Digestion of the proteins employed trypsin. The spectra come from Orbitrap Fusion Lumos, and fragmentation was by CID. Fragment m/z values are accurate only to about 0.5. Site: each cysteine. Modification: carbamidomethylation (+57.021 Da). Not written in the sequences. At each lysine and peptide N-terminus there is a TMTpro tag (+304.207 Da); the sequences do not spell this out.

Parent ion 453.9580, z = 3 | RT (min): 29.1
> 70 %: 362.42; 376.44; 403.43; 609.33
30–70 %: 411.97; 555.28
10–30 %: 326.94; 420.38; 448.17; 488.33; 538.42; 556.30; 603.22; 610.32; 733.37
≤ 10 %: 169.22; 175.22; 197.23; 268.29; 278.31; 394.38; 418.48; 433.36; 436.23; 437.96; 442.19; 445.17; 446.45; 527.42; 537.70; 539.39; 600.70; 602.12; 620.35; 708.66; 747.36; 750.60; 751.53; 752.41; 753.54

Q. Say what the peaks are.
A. 403.43 [y5 2+], 376.44 [b4 2+], 609.33 [y3], 555.28 [b2], 411.97 [b5 2+], 538.42 [y2], 448.17 [p-H2O 3+], 556.30 [b2 M+1], 326.94 [b3 2+], 610.32 [y3 M+1], 733.37 [b4-H2O], 278.31 [b2 2+], 539.39 [y2 M+1], 527.42 [a2], 433.36 [y1-H2O]

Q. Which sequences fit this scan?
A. IHPVASK
Confidence: very likely
Lower-ranked matches: -

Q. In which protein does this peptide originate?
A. Uridine 5'-monophosphate synthase (UMPS, P11172), residues 236 to 242.

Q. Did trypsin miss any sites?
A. No missed cleavages.